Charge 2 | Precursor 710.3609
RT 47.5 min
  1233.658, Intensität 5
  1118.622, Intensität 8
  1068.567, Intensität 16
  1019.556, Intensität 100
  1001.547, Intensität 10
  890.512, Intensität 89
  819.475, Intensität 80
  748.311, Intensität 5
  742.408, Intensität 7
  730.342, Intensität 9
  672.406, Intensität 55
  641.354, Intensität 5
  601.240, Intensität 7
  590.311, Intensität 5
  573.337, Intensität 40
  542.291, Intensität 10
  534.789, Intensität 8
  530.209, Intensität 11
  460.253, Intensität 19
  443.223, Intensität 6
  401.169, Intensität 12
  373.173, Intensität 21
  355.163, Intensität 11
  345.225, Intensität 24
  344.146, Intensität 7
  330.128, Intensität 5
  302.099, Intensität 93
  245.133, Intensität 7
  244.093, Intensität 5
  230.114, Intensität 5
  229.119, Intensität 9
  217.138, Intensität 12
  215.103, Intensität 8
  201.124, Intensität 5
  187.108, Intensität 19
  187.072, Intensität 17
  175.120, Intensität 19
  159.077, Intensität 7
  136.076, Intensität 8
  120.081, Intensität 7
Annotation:
ion	m/z
imm. F	120.081
a2+	159.077
y1+	175.120
b2+	187.072
int(DV-CO)	187.108
int(VE-CO)	201.124
int(DV)	215.103
int(VE)	229.119
b3+	302.099
int(DDV)	330.128
int(DVE)	344.146
y3+	345.225
a4+	373.173
b4+	401.169
y4-NH3+	443.223
y4+	460.253
b5+	530.209
y5+	573.337
y6+	672.406
b7+	748.311
y7+	819.475
y8+	890.512
y9-H2O+	1001.547
y9+	1019.556
y10+	1118.622
y11+	1233.658
Possible sequences:
* ADDVEAFVIDAVR (0.99)
PTMs: none; Chemical formula: C62H98N16O22; Calculated mass: 1418.7042 Da; Precursor mass error: +2.2 ppm; Cleavages seen: 10 of 12; Protein's organism: Homo sapiens; Measured neutral mass: 1418.707 Da; Order taken from the database: A1-D2, A11-V12

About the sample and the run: The sample was obtained from Homo sapiens. The technique used to fragment the peptides was HCD.